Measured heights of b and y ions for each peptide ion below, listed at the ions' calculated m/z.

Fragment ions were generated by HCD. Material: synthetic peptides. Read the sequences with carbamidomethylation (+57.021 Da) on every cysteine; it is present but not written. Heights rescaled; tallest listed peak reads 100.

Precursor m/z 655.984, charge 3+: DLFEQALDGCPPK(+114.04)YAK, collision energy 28
147.1128 6 y1
218.1499 5 y2
229.1183 33 b2
360.7056 1 y5²⁺
376.1867 9 b3
381.2133 8 y3
409.2320 43 y6²⁺
489.2473 4 y7²⁺
505.2293 5 b4
517.7581 2 y8²⁺
575.2715 5 y9²⁺
623.3511 3 y4
631.8135 4 y10²⁺
633.2878 3 b5
667.3321 6 y11²⁺
704.3250 14 b6
720.4039 18 y5
731.3614 10 y12²⁺
795.8827 9 y13²⁺
817.4567 100 y6
869.4169 15 y14²⁺
932.4360 2 b8
977.4873 6 y7
989.4575 1 b9
1034.5088 18 y8
1149.5358 22 y9
1262.6198 9 y10
1333.6569 6 y11

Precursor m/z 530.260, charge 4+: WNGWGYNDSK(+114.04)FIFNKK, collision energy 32
147.1128 36 y1
268.6632 7 y4²⁺
275.2078 29 y2
301.1295 23 b2
358.1510 20 b3
389.2507 43 y3
519.8083 14 y7²⁺
536.3191 100 y4
563.3244 51 y8²⁺
601.2518 28 b5
620.8379 65 y9²⁺
649.4032 41 y5
677.8593 81 y10²⁺
759.3910 20 y11²⁺
787.9017 49 y12²⁺
796.4716 62 y6
1038.6095 8 y7
1125.6415 8 y8
1240.6685 7 y9

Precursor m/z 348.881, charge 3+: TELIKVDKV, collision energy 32
118.0863 34 y1
231.0975 74 b2
246.1812 84 y2
294.6894 22 y5²⁺
344.1816 18 b3
351.2314 13 y6²⁺
361.2082 83 y3
407.7735 10 y7²⁺
460.2766 61 y4
472.2948 15 y8²⁺
585.3607 11 b5
588.3715 100 y5
701.4556 31 y6

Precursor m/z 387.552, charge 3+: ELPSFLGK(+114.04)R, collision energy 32
175.1190 19 y1
209.1321 10 y2²⁺
243.1339 9 b2
294.1848 3 y4²⁺
367.7190 2 y5²⁺
417.2568 37 y2
459.7614 16 y7²⁺
474.2783 89 y3
587.3624 61 y4
734.4308 62 y5
744.3926 1 b7
821.4628 100 y6

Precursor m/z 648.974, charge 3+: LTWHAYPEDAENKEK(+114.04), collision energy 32
215.1390 22 b2
261.1557 18 y1
390.1983 14 y2
518.2933 36 y3
538.2772 21 b4
587.2728 20 y9²⁺
609.3143 63 b5
632.3362 49 y4
761.3788 28 y5
772.3777 100 b6
832.4159 22 y6
916.4159 8 y14²⁺
947.4429 27 y7
998.4730 7 b8
1076.4855 7 y8
1113.5000 21 b9

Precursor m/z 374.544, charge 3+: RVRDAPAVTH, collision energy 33
156.0768 100 y1
206.6426 4 b3²⁺
256.1768 2 b2
257.1244 19 y2
262.6450 4 y5²⁺
264.1561 48 b4²⁺
299.6746 9 b5²⁺
348.2010 12 b6²⁺
356.1928 3 y3
383.7196 56 b7²⁺
412.2779 1 b3
427.2299 4 y4
433.2538 23 b8²⁺
483.7776 8 b9²⁺
524.2827 4 y5
527.3049 5 b4
695.3947 2 b6
766.4318 9 b7
865.5002 1 b8

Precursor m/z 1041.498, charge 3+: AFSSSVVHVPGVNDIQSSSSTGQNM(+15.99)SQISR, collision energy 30
175.1190 21 y1
219.1128 24 b2
262.1510 64 y2
306.1448 8 b3
375.2350 36 y3
480.2089 3 b5
503.2936 11 y4
518.7457 3 y9²⁺
569.2695 5 y10²⁺
579.2773 8 b6
584.3115 4 b12²⁺
590.3256 36 y5
612.7855 3 y11²⁺
641.3329 3 b13²⁺
656.3015 3 y12²⁺
678.3457 7 b7
698.8464 23 b14²⁺
737.3610 16 y6
743.3336 3 y14²⁺
755.3884 4 b15²⁺
807.3629 3 y15²⁺
815.4046 39 b8
819.4177 6 b16²⁺
851.4040 36 y7
862.9338 2 b17²⁺
914.4730 100 b9
979.4626 9 y8
1011.5258 3 b10
1036.4840 44 y9
1068.5472 4 b11
1105.0111 9 y21²⁺
1137.5317 29 y10
1167.6157 18 b12
1224.5637 28 y11
1281.6586 8 b13
1311.5957 22 y12
1396.6855 22 b14
1398.6278 19 y13
1452.6913 4 y28²⁺
1485.6598 25 y14
1509.7697 20 b15
1613.7184 11 y15
1637.8282 7 b16

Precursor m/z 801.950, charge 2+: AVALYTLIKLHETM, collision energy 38
150.0583 8 y1
171.1128 71 b2
242.1499 100 b3
251.1060 4 y2
355.2340 10 b4
517.2075 24 y4
518.2973 2 b5
543.3048 1 y9²⁺
619.3450 3 b6
630.2916 8 y5
758.3865 14 y6
871.4706 9 y7
984.5547 6 y8
1085.6023 10 y9
1248.6656 8 y10
1361.7498 2 y11
1432.7869 1 y12

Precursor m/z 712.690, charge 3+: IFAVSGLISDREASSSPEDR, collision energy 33
175.1190 17 y1
261.1598 38 b2
290.1459 10 y2
332.1969 24 b3
516.2413 4 y4
567.2627 20 y10²⁺
603.2733 2 y5
624.7762 1 y11²⁺
668.2922 7 y12²⁺
690.3053 2 y6
724.8342 10 y13²⁺
777.3373 4 y7
781.3763 5 y14²⁺
809.8870 27 y15²⁺
848.3745 4 y8
853.4030 83 y16²⁺
902.9372 38 y17²⁺
938.4557 100 y18²⁺
977.4171 2 y9
1011.9900 22 y19²⁺

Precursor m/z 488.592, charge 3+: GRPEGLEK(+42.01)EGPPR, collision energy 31
175.1190 9 y1
185.1159 6 y3²⁺
213.6266 2 y4²⁺
214.1299 7 b2
272.1717 11 y2
305.6690 3 b6²⁺
363.2007 8 y6²⁺
369.2245 24 y3
370.1903 2 b7²⁺
426.2459 100 y4
440.2252 7 b4
455.2431 11 b8²⁺
497.2467 20 b5
519.7643 4 b9²⁺
555.2885 63 y5
610.3307 34 b6
725.3940 25 y6
739.3734 34 b7
854.4366 8 y7
909.4789 10 b8
1038.5215 2 b9
1095.5430 2 b10

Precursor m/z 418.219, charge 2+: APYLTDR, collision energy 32
169.0972 16 b2
175.1190 23 y1
290.1459 3 y2
332.1605 4 b3
382.7005 32 y6²⁺
391.1936 27 y3
504.2776 70 y4
667.3409 100 y5
764.3937 12 y6

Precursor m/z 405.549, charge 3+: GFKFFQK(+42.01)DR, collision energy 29
175.1190 38 y1
205.0972 9 b2
230.6293 5 y3²⁺
290.1459 42 y2
294.6586 1 y4²⁺
333.1921 5 b3
368.1928 4 y5²⁺
460.2514 100 y3
463.2502 1 b7²⁺
480.2605 26 b4
505.7745 64 y7²⁺
588.3100 37 y4
627.3289 13 b5
735.3784 46 y5
755.3875 3 b6
882.4468 42 y6

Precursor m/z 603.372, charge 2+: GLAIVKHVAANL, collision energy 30
132.1019 7 y1
171.1128 65 b2
242.1499 100 b3
246.1448 32 y2
317.1819 8 y3
355.2340 27 b4
360.2318 7 b7²⁺
388.2191 6 y4
409.7660 10 b8²⁺
426.2585 4 y8²⁺
445.2845 20 b9²⁺
454.3024 9 b5
480.8031 22 b10²⁺
482.8005 15 y9²⁺
518.3191 24 y10²⁺
537.8246 34 b11²⁺
624.3464 14 y6
719.4563 20 b7
752.4413 23 y7
818.5247 19 b8
851.5098 43 y8
889.5618 19 b9
960.5989 24 b10
964.5938 20 y9
1035.6310 20 y10

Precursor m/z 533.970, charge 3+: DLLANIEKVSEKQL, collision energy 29
132.1019 8 y1
229.1183 38 b2
260.1605 9 y2
342.2024 8 b3
388.2554 3 y3
413.2395 1 b4
416.2504 2 y7²⁺
480.7717 2 y8²⁺
517.2980 2 y4
537.3137 4 y9²⁺
594.3351 21 y10²⁺
604.3301 5 y5
629.8537 65 y11²⁺
686.3958 100 y12²⁺
703.3985 3 y6
831.4935 3 y7
960.5360 4 y8
1073.6201 2 y9